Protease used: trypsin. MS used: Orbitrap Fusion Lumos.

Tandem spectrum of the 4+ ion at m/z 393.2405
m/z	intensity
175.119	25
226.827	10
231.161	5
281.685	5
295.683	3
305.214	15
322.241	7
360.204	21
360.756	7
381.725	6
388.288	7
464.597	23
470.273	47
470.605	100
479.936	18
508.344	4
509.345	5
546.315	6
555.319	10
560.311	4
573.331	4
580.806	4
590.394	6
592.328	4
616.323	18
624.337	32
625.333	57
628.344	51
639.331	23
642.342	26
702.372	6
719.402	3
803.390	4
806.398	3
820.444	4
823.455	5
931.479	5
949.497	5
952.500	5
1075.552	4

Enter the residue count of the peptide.
Residue count: 7.

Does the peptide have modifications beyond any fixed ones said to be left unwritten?
Yes. Reportable: a TMTpro tag on the N-terminus and a TMTpro tag on K6.

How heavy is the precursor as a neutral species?
The expression (m/z − 1.00728) × 4 evaluates to 1568.933 Da.

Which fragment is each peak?
| m/z | ion |
|---|---|
| 175.119 | y1 +R |
| 360.756 | y3 2+ +IK[+304.2071] |
| 555.319 | y6 2+ +EEM |
| 231.161 | b1 2+ +[+304.2071]-R |
| 295.683 | b2 2+ +E |
| 719.402 | b3 +E |
| 360.204 | b3 2+ |
| 590.394 | y2-NH3 |
| 546.315 | y6-H2O 2+ |
| 573.331 | b2-NH3 |
| 702.372 | b3-NH3 |
| 305.214 | tag ion |

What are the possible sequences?
[+304.2071]-REEMIK[+304.2071]R
Estimated probability: 0.99